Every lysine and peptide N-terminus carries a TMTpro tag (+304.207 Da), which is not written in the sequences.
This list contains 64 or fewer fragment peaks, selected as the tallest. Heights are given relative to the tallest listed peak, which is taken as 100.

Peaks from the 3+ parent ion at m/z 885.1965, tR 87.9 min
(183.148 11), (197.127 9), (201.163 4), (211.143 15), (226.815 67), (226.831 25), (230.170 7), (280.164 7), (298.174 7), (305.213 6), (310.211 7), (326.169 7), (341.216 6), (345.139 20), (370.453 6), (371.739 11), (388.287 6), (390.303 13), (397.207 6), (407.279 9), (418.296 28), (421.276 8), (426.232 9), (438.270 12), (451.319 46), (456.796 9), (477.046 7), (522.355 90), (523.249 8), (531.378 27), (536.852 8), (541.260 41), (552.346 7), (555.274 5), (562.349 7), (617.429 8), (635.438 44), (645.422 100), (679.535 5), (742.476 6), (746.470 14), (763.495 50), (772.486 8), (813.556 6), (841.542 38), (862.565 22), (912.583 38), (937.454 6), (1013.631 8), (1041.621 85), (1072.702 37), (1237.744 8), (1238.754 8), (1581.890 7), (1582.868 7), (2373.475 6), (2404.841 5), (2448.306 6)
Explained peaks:
| m/z | ion |
|---|---|
| 451.319 | y1 |
| 522.355 | y2 |
| 635.438 | y3 |
| 763.495 | y4 |
| 862.565 | y5 |
| 1072.702 | y7 |
| 536.852 | y7(2+) |
| 418.296 | b1 |
| 531.378 | b2 |
| 645.422 | b3 |
| 742.476 | b4 |
| 841.542 | b5 |
| 912.583 | b6 |
| 1041.621 | b7 |
| 1237.744 | b9 |
| 746.470 | y4-NH3 |
| 390.303 | a1 |
| 617.429 | a3 |
| 1013.631 | a7 |
| 183.148 | int(PL-CO) |
| 197.127 | int(PV) |
| 211.143 | int(PL) |
| 280.164 | int(PVT-H2O) |
| 298.174 | int(PVT) |
| 310.211 | int(PLV) |
| 326.169 | int(EPV) |
| 341.216 | int(LVQ) |
| 345.139 | int(TQD) |
| 397.207 | int(PVAE) |
| 426.232 | int(PVTQ) |
| 438.270 | int(PLVQ) |
| 541.260 | int(PVTQD) |
| 305.213 | cleaved tag |
| 1238.754 | b9+i |
Ranked matches:
  ILNPVAEPVTQDPLVQLAK | 99%
Modified residues: only the fixed ones
Intensity explained: 77%
Bonds covered: 14 of 18
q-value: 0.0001
Protein match: Tetratricopeptide repeat protein (Bd1474, Q6MMZ5)
Protein positions: 143-161
Species: Bdellovibrio bacteriovorus
Measured neutral mass: 2652.568 Da
Order not fixed by the main ion series: P8-V9, T10-D12, P13-L14

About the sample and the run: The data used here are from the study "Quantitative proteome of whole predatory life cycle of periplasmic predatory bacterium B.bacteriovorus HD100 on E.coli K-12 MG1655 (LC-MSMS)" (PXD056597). Organism(s): Bdellovibrio bacteriovorus HD100. Experimental condition: strain: HD100 and K-12 MG1655; material: cell pellet; genotype: wild type; medium: Ca/HEPES buffer. Protease used: trypsin. Acquisition was done on Orbitrap Fusion Lumos.